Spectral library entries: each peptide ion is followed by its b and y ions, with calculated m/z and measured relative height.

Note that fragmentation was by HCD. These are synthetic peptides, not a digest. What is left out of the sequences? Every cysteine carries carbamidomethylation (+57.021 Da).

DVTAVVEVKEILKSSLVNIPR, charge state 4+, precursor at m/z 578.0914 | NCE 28
962.09: 3 <y17 2+>
912.55: 7 <y16 2+>
885.52: 5 <y8>
863.02: 5 <y15 2+>
798.48: 5 <y7>
748.96: 2 <y13 2+>
711.45: 1 <y6>
699.09: 100 <y19 3+>
684.91: 2 <y12 2+>
665.41: 20 <y18 3+>
641.73: 19 <y17 3+>
608.70: 9 <y16 3+>
598.37: 5 <y5>
575.68: 1 <y15 3+>
563.85: 1 <y10 2+>
532.67: 2 <y14 3+>
507.31: 2 <y9 2+>
499.30: 7 <y4>
385.26: 1 <y3>
316.15: 3 <b3>
215.10: 17 <b2>

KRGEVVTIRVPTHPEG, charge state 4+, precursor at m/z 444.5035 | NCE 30
737.44: 2 <b13 2+>
736.36: 1 <y7>
669.40: 48 <b6>
668.91: 64 <b12 2+>
652.87: 4 <y12 2+>
637.29: 3 <y6>
603.34: 37 <y11 2+>
570.34: 12 <b5>
569.86: 2 <b10 2+>
553.80: 100 <y10 2+>
549.64: 5 <y15 3+>
520.32: 2 <b9 2+>
503.28: 13 <y9 2+>
491.96: 14 <b13 3+>
471.27: 8 <b4>
446.27: 3 <b12 3+>
402.56: 2 <y11 3+>
385.73: 2 <b7 2+>
369.54: 1 <y10 3+>
335.21: 4 <b6 2+>
302.13: 97 <y3>
285.67: 9 <b5 2+>
236.14: 3 <b4 2+>
205.08: 4 <y2>

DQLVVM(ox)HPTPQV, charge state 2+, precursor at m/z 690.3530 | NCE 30
1136.61: 16 <y10>
1037.51: 11 <b9>
1023.53: 29 <y9>
924.46: 37 <y8>
839.41: 4 <b7>
825.39: 13 <y7>
702.35: 2 <b6>
678.36: 8 <y6>
631.81: 1 <b11 2+>
555.31: 3 <b5>
541.30: 12 <y5>
456.25: 13 <b4>
444.25: 2 <y4>
357.18: 53 <b3>
343.20: 32 <y3>
246.14: 2 <y2>
244.09: 100 <b2>
118.09: 1 <y1>

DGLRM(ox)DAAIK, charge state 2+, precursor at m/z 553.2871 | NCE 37
959.46: 8 <b9>
846.38: 55 <b8>
775.34: 20 <b7>
704.30: 18 <b6>
664.33: 1 <y6>
589.28: 5 <b5>
517.30: 3 <y5>
495.77: 15 <y9 2+>
442.24: 6 <b4>
423.69: 2 <b8 2+>
402.27: 19 <y4>
388.17: 13 <b7 2+>
352.66: 8 <b6 2+>
331.23: 7 <y3>
286.14: 2 <b3>
260.20: 32 <y2>
173.06: 2 <b2>
147.11: 100 <y1>

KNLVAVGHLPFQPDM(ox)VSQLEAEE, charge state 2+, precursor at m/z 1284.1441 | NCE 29
1516.83: 3 <b14>
1304.75: 52 <b12>
1263.54: 19 <y11>
1210.62: 21 <b22 2+>
1176.69: 17 <b11>
1146.10: 30 <b21 2+>
1110.58: 43 <b20 2+>
1046.06: 39 <b19 2+>
989.51: 30 <b18 2+>
932.57: 100 <b9>
925.49: 6 <b17 2+>
881.97: 15 <b16 2+>
832.43: 12 <b15 2+>
819.48: 28 <b8>
805.36: 6 <y7>
758.92: 5 <b14 2+>
718.33: 8 <y6>
682.42: 7 <b7>
652.88: 3 <b12 2+>
625.40: 25 <b6>
590.27: 5 <y5>
526.33: 14 <b5>
477.18: 3 <y4>
455.30: 15 <b4>
356.23: 7 <b3>
348.14: 4 <y3>
243.15: 2 <b2>
148.06: 3 <y1>

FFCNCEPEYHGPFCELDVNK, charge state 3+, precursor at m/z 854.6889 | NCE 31
1704.77: 28 <y14>
1315.61: 26 <y11>
1178.55: 72 <y10>
1134.46: 31 <y18 2+>
1121.53: 21 <y9>
1054.45: 32 <y17 2+>
997.42: 36 <y16 2+>
917.41: 6 <y15 2+>
877.41: 19 <y7>
852.89: 100 <y14 2+>
804.36: 7 <y13 2+>
739.84: 10 <y12 2+>
658.31: 20 <y11 2+>
588.34: 11 <y5>
475.25: 22 <y4>
455.17: 23 <b3>
360.22: 29 <y3>
295.14: 43 <b2>
261.16: 62 <y2>
147.11: 32 <y1>

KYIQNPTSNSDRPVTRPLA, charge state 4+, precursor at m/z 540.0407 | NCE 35
812.92: 2 <y15 2+>
755.90: 24 <y14 2+>
753.46: 8 <y7>
707.38: 27 <y13 2+>
656.85: 100 <y12 2+>
647.35: 15 <b5>
613.34: 45 <y11 2+>
567.96: 2 <b15 3+>
567.28: 1 <b10 2+>
556.31: 25 <y10 2+>
533.31: 9 <b4>
512.80: 6 <y9 2+>
504.27: 20 <y14 3+>
456.29: 4 <y4>
455.29: 21 <y8 2+>
342.20: 2 <y9 3+>
324.18: 2 <b5 2+>
300.19: 4 <y3>
292.17: 5 <b2>
267.16: 1 <b4 2+>
203.14: 2 <y2>

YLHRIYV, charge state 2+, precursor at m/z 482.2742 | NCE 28
800.48: 17 <y6>
687.39: 100 <y5>
683.40: 15 <b5>
570.31: 17 <b4>
550.33: 23 <y4>
423.73: 15 <b6 2+>
400.74: 44 <y6 2+>
344.20: 63 <y5 2+>
342.20: 11 <b5 2+>
281.15: 15 <y2>
118.09: 17 <y1>

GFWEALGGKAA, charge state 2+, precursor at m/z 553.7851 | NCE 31
1017.52: 6 <b10>
902.47: 38 <y9>
818.38: 4 <b8>
761.36: 4 <b7>
716.39: 69 <y8>
704.34: 11 <b6>
591.26: 25 <b5>
587.35: 100 <y7>
520.22: 19 <b4>
516.31: 65 <y6>
451.74: 21 <y9 2+>
403.23: 93 <y5>
391.18: 34 <b3>
346.21: 23 <y4>
289.19: 13 <y3>
205.10: 22 <b2>
161.09: 20 <y2>

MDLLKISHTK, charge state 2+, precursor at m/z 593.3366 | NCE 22
1054.63: 7 <y9>
1039.56: 11 <b9>
939.60: 7 <y8>
938.51: 15 <b8>
826.51: 22 <y7>
801.45: 4 <b7>
714.42: 30 <b6>
713.43: 48 <y6>
601.34: 7 <b5>
585.34: 52 <y5>
527.82: 22 <y9 2+>
520.28: 26 <b9 2+>
473.24: 26 <b4>
472.25: 26 <y4>
470.30: 100 <y8 2+>
469.76: 4 <b8 2+>
385.22: 7 <y3>
360.16: 52 <b3>
248.16: 30 <y2>
247.07: 19 <b2>
147.11: 15 <y1>

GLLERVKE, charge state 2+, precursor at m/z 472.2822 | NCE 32
796.50: 13 <b7>
773.45: 100 <y6>
668.41: 9 <b6>
660.37: 55 <y5>
569.34: 12 <b5>
531.32: 15 <y4>
443.77: 6 <y7 2+>
387.23: 28 <y6 2+>
375.22: 2 <y3>
284.20: 4 <b3>
276.16: 9 <y2>
171.11: 20 <b2>
148.06: 13 <y1>

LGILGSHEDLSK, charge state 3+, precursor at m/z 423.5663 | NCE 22
985.49: 2 <y9>
872.41: 6 <y8>
815.39: 1 <y7>
728.36: 2 <y6>
591.30: 2 <y5>
578.30: 100 <y11 2+>
549.79: 28 <y10 2+>
493.25: 54 <y9 2+>
436.71: 24 <y8 2+>
408.20: 2 <y7 2+>
364.68: 2 <y6 2+>
347.23: 3 <y3>
284.20: 7 <b3>
234.14: 2 <y2>
171.11: 10 <b2>
147.11: 2 <y1>